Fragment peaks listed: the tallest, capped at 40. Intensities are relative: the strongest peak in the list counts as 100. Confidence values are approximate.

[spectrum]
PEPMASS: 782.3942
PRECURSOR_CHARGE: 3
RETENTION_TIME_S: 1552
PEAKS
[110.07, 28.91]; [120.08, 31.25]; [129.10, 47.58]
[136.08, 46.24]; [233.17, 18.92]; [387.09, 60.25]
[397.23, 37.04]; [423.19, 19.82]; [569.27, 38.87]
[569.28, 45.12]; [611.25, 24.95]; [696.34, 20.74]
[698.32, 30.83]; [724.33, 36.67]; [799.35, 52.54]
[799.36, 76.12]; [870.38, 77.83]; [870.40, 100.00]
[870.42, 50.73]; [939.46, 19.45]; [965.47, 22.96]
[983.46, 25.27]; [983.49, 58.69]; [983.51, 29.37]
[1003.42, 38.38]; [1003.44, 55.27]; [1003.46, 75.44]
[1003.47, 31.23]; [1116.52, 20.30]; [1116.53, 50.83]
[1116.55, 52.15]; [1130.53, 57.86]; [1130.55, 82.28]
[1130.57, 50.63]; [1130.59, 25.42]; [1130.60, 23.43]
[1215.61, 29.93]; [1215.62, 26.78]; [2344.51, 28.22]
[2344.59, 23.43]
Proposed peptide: LKEM[+15.9949]DNAGQLVFLATEGDHLQ
Posterior probability: 90%
Calculated monoisotopic mass: 2344.1369 Da
Species: Homo sapiens
Neutral mass: 2344.161 Da
Order taken from the database: L1-Q9, G17-D18, H19-Q21
Ion assignments: immonium H at 110.07, immonium F at 120.08, y(3) at 397.23, y(5) at 569.27, y(6) at 698.32, y(7) at 799.36, y(8) at 870.40, b(9)-CH4SO at 939.46, y(9)-H2O at 965.47, y(9) at 983.49, b(9) at 1003.46, b(10) at 1116.53, y(10) at 1130.55, b(11) at 1215.61

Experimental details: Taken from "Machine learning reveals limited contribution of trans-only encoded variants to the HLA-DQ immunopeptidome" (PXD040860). Sample from Homo sapiens. Experimental condition: run type: fraction series; strain: IHW09090; material: HLA-homozygous B lymphoblastoid cells; medium: RPMI with 15% fetal bovine serum and sodium pyruvate; extract: HLA-DQ-bound peptides (SPVL3 antibody affinity eluate); fraction: RP-HPLC fraction 24. Enzyme: none (no digestion step). The instrument used was TripleTOF 5600.